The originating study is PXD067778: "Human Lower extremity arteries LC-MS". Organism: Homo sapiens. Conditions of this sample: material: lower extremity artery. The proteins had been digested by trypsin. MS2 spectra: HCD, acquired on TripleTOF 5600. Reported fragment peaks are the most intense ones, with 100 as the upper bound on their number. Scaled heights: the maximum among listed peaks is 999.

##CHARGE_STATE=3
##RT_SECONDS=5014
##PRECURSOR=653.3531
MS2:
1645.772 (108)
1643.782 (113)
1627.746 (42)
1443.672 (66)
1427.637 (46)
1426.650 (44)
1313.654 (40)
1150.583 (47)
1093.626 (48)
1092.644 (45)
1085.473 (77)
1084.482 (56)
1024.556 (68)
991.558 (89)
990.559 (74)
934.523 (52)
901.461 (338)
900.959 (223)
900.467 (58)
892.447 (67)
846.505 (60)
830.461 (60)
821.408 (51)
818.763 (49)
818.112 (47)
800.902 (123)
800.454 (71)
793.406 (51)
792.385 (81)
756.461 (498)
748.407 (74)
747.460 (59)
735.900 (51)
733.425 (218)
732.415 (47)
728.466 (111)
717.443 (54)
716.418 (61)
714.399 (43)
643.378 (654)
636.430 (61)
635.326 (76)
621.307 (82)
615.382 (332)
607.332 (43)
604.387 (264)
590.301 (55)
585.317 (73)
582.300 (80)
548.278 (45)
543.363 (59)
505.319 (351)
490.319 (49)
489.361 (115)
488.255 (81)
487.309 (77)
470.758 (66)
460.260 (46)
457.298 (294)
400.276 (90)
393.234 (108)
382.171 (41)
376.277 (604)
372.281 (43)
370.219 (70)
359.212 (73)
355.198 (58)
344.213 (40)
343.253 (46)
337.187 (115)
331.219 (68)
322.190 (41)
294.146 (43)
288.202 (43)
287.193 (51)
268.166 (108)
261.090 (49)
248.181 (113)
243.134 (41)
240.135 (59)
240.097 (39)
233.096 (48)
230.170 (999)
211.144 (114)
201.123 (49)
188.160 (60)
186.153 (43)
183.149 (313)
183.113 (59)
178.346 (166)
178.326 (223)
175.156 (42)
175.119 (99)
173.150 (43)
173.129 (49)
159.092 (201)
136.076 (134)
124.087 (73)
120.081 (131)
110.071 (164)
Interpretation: (+229.16)-EEFWLGLDNLNK(+229.16) with a sodium ion in place of a proton (+21.982 Da); the site is not settled
Confidence: 40%
Precursor neutral mass: 1957.037 Da
Peak identities:
120.081	imm(F)
159.092	imm(W)
230.170	intact tag
331.219	a(1)
359.212	b(1)
376.277	y(1)
460.260	a(2)
488.255	b(2)
490.319	y(2)
607.332	a(3)
635.326	b(3)
717.443	y(4)
735.900	y(10)++
793.406	a(4)
821.408	b(4)
1024.556	y(7)